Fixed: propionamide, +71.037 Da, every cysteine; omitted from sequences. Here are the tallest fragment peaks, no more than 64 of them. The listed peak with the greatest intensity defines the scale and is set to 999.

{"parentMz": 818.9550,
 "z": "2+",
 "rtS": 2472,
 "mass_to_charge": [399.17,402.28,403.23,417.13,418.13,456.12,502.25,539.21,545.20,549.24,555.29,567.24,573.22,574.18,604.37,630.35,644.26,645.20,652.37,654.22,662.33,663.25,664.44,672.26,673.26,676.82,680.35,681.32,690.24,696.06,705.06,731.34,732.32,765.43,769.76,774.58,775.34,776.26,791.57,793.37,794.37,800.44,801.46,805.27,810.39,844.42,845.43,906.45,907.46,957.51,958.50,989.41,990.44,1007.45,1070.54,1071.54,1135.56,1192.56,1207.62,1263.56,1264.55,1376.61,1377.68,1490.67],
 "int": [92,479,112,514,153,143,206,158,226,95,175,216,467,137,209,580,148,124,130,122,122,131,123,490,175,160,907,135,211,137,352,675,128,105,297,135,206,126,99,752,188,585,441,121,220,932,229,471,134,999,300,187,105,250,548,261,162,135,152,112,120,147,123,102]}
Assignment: VENSHIILTGAGALNK
Match probability: 0.50
Runners-up: VENSHLILTGAGALNK 0.50
These differ only by I and L, which have the same mass.
Annotation (first sequence): 957.51 (y10+); 844.42 (y9+); 680.35 (b6+); 793.37 (b7+); 731.34 (y8+); 630.35 (y7+); 1070.54 (y11+); 906.45 (b8+); 573.22 (y6+); 705.06 (y14++); 958.50 (y10+ 13C); 1071.54 (y11+ 13C); 1007.45 (b9+); 845.43 (y9+ 13C); 567.24 (b5+); 604.37 (y12++); 502.25 (y5+); 775.34 (b7-H2O+); 794.37 (b7+ 13C); 989.41 (b9-H2O+); 555.29 (y6-H2O+); 1135.56 (b11+); 539.21 (a5+); 1207.62 (y12+); 1376.61 (b14+); 574.18 (y6+ 13C); 1192.56 (b12+); 681.32 (b6+ 13C); 907.46 (b8+ 13C); 663.25 (b6-NH3+); 652.37 (a6+); 732.32 (y8+ 13C); 1377.68 (b14+ 13C); 662.33 (b6-H2O+); 1263.56 (b13+); 765.43 (a7+); 1490.67 (b15+); 549.24 (b5-H2O+)

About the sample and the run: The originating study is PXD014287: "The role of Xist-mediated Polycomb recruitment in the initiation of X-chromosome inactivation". Material from Mus musculus was analysed. The sample: strain: male embryonic stem cells, Xist-TetOP; material: differentiating embryonic stem cells; treatment: doxycycline (Xist induction); dose: 1.5 µg/ml; time: day 3 of differentiation; medium: LIF withdrawal differentiation medium (DMEM, 10% FBS); extract: Xist ChIRP pull-down, SDS-PAGE separated. For digestion, trypsin was used. Instrument | LTQ Orbitrap Velos. Expect fragment mass errors of up to 0.5 m/z.